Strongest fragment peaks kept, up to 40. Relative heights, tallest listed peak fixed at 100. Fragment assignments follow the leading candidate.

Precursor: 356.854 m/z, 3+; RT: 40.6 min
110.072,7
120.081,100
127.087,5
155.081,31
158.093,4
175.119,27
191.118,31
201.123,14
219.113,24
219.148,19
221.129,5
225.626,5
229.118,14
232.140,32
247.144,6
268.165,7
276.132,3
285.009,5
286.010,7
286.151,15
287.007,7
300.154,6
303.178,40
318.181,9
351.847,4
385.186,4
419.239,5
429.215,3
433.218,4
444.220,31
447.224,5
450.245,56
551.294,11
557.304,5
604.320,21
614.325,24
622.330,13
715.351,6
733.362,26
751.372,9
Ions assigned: 120.081: imm. F; 450.245: y(3); 303.178: y(2); 191.118: a(2); 175.119: y(1); 733.362: y(6)-H2O; 219.113: b(2); 604.320: y(5)-H2O; 219.148: int. FV-CO; 286.151: y(2)-NH3; 229.118: int. VE; 201.123: int. VE-CO; 622.330: y(5); 551.294: y(4); 318.181: b(3); 751.372: y(6); 247.144: int. FV; 300.154: int. VEA; 447.224: b(4); 225.626: y(3)^2; 158.093: y(1)-NH3; 433.218: y(3)-NH3; 276.132: int. FQ; 429.215: b(4)-H2O
Candidates, best first:
#1 AFVEATFQR: high
Formula: C49H73N13O14; Bond coverage: 7 of 8; Protein match: DNA-directed RNA polymerase III subunit RPC5 (POLR3E, Q9NVU0); Position in protein: 564-572; Observed mass: 1067.540 Da; Residues whose order the peaks leave open: A1-F2

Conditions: Sample source (organism): Homo sapiens. The proteins were cleaved with trypsin. Method used for fragmentation: HCD.